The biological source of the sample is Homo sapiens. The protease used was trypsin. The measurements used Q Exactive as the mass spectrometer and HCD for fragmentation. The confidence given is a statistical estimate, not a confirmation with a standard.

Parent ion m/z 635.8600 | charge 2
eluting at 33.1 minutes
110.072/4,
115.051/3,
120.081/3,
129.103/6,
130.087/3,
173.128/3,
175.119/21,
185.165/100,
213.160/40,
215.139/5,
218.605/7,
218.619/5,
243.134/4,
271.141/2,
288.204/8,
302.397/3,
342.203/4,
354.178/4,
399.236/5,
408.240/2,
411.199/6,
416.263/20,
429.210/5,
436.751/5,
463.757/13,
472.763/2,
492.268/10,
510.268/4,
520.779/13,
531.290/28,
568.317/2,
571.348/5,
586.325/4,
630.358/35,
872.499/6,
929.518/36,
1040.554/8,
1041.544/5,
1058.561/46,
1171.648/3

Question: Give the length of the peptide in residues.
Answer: Length: 10 residues.

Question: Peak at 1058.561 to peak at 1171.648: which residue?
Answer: For a gap of 113.087, the match is leucine or isoleucine (L/I), with residue mass 113.084.

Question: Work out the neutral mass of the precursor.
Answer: That works out to 1269.705 Da: (m/z − 1.00728) × 2.

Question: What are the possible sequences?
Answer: VIEGK(+114.04)VDQIR
Confidence: 99%

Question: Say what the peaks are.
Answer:
- y(1)+, 175.12
- a(2)+, 185.17
- b(2)+, 213.16
- int. IE-CO, 215.14
- int. IE, 243.13
- y(2)+, 288.20
- b(3)+, 342.20
- y(3)-NH3+, 399.24
- int. EGK(+114.04)-H2O, 411.20
- y(3)+, 416.26
- int. EGK(+114.04), 429.21
- y(6)++, 436.75
- b(8)++, 492.27
- y(8)-H2O++, 520.78
- y(4)+, 531.29
- y(9)++, 586.33
- y(5)+, 630.36
- y(6)+, 872.50
- y(7)+, 929.52
- y(8)-H2O+, 1040.55
- y(8)-NH3+, 1041.54
- y(8)+, 1058.56
- y(9)+, 1171.65

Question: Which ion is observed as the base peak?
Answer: m/z: 185.165 | Ion: a(2)+ | Description: the first 2 residues (VI), charge 1+, minus CO